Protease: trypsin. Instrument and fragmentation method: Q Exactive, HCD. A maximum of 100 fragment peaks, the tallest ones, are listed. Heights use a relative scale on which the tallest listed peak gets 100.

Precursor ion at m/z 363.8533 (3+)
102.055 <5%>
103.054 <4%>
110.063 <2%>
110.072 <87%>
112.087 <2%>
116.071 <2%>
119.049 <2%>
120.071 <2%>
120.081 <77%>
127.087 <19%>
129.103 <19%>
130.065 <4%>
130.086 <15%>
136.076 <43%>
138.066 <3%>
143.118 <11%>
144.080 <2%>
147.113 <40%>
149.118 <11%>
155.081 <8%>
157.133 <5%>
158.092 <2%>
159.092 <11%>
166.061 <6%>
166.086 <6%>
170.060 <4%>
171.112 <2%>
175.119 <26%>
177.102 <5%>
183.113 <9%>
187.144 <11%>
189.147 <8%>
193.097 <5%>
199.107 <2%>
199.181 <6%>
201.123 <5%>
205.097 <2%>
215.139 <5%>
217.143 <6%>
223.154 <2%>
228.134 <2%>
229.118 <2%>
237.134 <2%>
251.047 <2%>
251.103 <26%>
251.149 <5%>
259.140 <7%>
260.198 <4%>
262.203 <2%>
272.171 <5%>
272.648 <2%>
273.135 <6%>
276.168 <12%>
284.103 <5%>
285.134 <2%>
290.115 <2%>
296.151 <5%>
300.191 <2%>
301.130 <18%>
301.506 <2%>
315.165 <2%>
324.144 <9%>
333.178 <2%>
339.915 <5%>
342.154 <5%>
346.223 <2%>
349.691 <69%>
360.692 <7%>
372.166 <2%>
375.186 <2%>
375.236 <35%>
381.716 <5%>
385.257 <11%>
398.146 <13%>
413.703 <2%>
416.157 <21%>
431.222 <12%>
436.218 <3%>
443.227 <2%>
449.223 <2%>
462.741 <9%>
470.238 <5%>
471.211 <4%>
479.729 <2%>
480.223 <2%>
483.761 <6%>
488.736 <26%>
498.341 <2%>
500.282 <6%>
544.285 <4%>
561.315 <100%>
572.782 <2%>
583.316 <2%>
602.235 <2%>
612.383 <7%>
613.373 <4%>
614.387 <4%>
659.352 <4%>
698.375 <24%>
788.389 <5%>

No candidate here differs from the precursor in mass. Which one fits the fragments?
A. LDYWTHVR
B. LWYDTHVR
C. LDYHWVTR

The peptide is LDYHWVTR (C).

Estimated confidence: 99%
What each peak is:
- 110.07: immonium H
- 112.09: immonium R-NH3
- 136.08: immonium Y
- 158.09: y1-NH3
- 159.09: immonium W
- 175.12: y1
- 201.12: a2
- 229.12: b2
- 259.14: y2-NH3
- 272.65: y4-NH3 2+
- 273.14: int. YH-CO
- 276.17: y2
- 296.15: int. HW-CO
- 301.13: int. YH
- 324.14: int. HW
- 349.69: y5 2+
- 375.24: y3
- 416.16: int. DYH
- 431.22: y6 2+
- 479.73: y7-H2O 2+
- 480.22: y7-NH3 2+
- 488.74: y7 2+
- 544.29: y4-NH3
- 561.32: y4
- 602.24: int. DYHW
- 698.38: y5